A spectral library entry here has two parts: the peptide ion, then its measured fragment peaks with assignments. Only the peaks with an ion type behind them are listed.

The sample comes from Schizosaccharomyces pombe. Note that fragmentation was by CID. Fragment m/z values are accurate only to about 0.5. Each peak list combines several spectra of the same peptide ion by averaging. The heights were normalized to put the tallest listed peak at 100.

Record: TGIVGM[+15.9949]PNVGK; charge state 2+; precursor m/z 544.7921
* 204.20 (6) = y2
* 272.10 (21) = b3
* 371.20 (10) = b4
* 409.30 (10) = y8²⁺
* 428.30 (4) = b5
* 466.00 (12) = y9²⁺
* 497.30 (3) = y5-NH3
* 514.30 (45) = y5
* 515.40 (12) = y5 M+1
* 557.30 (13) = b6-H2O
* 558.30 (4) = b6-H2O M+1
* 575.20 (7) = b6
* 654.40 (5) = b7-H2O
* 661.20 (14) = y6
* 662.20 (5) = y6 M+1
* 718.30 (100) = y7
* 719.30 (28) = y7 M+1
* 817.40 (72) = y8
* 818.40 (25) = y8 M+1
* 868.30 (3) = b9-NH3
* 885.50 (11) = b9
* 886.50 (3) = b9 M+1
Estimated probability: 0.99

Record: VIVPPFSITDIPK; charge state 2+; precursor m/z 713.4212
* 213.20 (1) = b2
* 312.30 (3) = b3
* 357.30 (1) = y3
* 557.80 (100) = y10²⁺
* 607.40 (21) = y11²⁺
* 1017.60 (3) = y9
* 1069.60 (1) = b10
* 1114.50 (32) = y10
* 1115.60 (3) = y10 M+1
* 1182.60 (3) = b11
* 1213.60 (6) = y11
Estimated probability: 0.99

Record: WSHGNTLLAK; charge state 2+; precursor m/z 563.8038
* 218.10 (3) = y2
* 393.20 (2) = b3-H2O
* 427.40 (100) = y8²⁺
* 468.40 (3) = b4
* 470.90 (9) = y9²⁺
* 545.50 (16) = y5
* 716.50 (19) = y7
* 717.40 (5) = y7 M+1
* 909.50 (5) = b8
* 940.50 (3) = y9
* 980.50 (5) = b9
* 981.60 (3) = b9 M+1
Estimated probability: 0.99